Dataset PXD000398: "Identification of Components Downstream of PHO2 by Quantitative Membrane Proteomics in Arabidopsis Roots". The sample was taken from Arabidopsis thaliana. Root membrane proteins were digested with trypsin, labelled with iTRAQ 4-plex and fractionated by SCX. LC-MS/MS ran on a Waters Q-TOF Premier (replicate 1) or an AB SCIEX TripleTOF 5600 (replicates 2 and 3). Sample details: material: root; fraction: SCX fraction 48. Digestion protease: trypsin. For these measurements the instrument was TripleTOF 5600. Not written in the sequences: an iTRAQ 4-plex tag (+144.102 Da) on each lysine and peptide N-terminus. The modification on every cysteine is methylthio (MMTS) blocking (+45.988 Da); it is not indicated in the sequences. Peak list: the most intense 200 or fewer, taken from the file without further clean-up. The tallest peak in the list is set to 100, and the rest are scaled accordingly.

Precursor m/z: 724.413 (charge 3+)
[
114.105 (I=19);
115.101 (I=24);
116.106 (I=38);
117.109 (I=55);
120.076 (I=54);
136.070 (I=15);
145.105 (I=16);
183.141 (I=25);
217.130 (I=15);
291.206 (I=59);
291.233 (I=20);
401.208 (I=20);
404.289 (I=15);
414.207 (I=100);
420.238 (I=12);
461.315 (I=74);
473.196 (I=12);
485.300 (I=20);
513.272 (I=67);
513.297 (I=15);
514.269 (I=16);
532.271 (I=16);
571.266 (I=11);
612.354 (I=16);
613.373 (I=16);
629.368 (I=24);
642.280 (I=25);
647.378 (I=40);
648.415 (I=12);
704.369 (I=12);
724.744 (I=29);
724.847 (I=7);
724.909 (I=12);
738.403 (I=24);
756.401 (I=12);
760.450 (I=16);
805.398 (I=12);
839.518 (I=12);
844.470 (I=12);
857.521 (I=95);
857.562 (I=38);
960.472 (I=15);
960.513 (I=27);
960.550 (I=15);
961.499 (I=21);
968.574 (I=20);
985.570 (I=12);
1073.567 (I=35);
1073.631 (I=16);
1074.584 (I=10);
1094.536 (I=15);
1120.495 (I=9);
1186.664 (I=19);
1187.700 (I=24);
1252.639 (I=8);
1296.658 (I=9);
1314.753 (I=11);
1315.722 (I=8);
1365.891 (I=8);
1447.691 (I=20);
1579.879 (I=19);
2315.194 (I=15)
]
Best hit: GPDVVGSFGLLQPLADGLK (confidence 0.99)
Modifications: only the fixed ones
Monoisotopic mass: 2170.2241 Da
Explained intensity: 47%
Backbone bonds with an ion: 12 of 18
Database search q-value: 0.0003
Annotation: 404.289 = y2, 461.315 = y3, 647.378 = y5, 760.450 = y6, 857.521 = y7, 985.570 = y8, 414.207 = b3, 513.272 = b4, 612.354 = b5, 756.401 = b7, 960.472 = b9, 1073.567 = b10, 1186.664 = b11, 629.368 = y5-18, 839.518 = y7-18, 738.403 = b7-18, 114.105 = reporter ion, 116.106 = reporter ion, 117.109 = reporter ion